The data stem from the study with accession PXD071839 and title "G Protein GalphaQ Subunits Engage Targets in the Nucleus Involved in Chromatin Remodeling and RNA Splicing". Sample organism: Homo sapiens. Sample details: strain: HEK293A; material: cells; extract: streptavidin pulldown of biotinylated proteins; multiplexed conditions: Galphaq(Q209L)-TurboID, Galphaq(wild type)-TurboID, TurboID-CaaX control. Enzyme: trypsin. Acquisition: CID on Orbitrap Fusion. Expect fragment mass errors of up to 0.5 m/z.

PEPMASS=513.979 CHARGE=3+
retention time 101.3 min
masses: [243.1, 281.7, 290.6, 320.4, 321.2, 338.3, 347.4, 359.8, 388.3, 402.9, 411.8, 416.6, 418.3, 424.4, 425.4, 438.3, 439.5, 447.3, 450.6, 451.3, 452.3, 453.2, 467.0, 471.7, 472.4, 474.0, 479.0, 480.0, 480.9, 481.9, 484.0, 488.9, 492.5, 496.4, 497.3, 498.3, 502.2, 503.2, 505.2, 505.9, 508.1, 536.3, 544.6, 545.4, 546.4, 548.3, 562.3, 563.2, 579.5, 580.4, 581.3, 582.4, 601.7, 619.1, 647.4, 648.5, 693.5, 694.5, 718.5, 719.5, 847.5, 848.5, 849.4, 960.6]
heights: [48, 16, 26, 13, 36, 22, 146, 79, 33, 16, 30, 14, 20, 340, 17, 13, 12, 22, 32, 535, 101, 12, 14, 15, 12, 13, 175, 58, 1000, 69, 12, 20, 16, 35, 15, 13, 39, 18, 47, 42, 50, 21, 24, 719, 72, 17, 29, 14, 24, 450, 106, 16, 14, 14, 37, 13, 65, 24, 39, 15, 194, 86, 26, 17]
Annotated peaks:
451.3  y1 +K[TMTpro]
580.4  y2 +E
693.5  y3 +L
347.4  y3++
411.8  y4++ +E
447.3  y5++ +A
418.3  b1 +[TMTpro]-L
647.4  b3 +TQ
718.5  b4 +A
359.8  b4++
847.5  b5 +E
424.4  b5++
480.9  b6++ +L
545.4  b7++ +E
452.3  y1 13C
581.3  y2 13C
648.5  b3 13C
694.5  y3 13C
719.5  b4 13C
848.5  b5 13C
Putative peptide: [TMTpro]-LTQAELEK[TMTpro]
Match confidence: secure
Monoisotopic mass: 1538.9165 Da; Matched intensity: 76%; Bond coverage: 6 of 7; Observed mass: 1538.915 Da; Order taken from the database: T2-Q3